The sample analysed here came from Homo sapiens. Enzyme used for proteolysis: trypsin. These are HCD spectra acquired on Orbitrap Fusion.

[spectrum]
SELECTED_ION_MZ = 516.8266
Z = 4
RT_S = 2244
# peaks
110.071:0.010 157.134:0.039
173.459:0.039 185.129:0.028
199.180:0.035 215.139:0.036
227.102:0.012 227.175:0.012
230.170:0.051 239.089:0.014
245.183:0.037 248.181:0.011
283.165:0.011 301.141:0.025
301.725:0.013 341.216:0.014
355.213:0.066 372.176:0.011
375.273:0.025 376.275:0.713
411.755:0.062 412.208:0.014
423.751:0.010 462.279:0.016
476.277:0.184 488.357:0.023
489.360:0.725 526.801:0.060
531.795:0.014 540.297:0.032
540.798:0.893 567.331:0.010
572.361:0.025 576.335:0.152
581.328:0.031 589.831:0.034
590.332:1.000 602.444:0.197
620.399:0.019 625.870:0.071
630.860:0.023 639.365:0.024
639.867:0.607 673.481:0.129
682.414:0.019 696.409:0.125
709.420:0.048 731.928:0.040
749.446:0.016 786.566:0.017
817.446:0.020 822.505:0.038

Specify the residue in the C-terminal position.
Lysine (K)

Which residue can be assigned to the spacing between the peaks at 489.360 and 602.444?
Measured gap 113.084 versus residue mass 113.084: a match to leucine or isoleucine (L/I).

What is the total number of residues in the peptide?
It contains 15 residues.

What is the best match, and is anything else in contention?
{"(tmt)-ALTGHLEEVVLALLK(tmt)": 0.99}

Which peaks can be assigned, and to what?
110.071: imm(H)
157.134: internal LA-CO
185.129: internal LA
199.180: internal LL-CO
215.139: internal LT
227.175: internal LL
230.170: cleaved tag
245.183: y2²⁺
301.725: y3²⁺
355.213: b5²⁺
372.176: internal LEE
376.275: y1
411.755: b6²⁺
476.277: b7²⁺
489.360: y2
531.795: b8-H2O²⁺
540.798: b8²⁺
572.361: b4
581.328: b9-H2O²⁺
590.332: b9²⁺
602.444: y3
630.860: b10-H2O²⁺
639.867: b10²⁺
673.481: y4
696.409: b11²⁺
709.420: b5
731.928: b12²⁺
786.566: y5
822.505: b6

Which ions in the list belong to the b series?
b4, b5, b6, b7, b8, b9, b10, b11 and b12.

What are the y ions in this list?
y1, y2, y3, y4 and y5.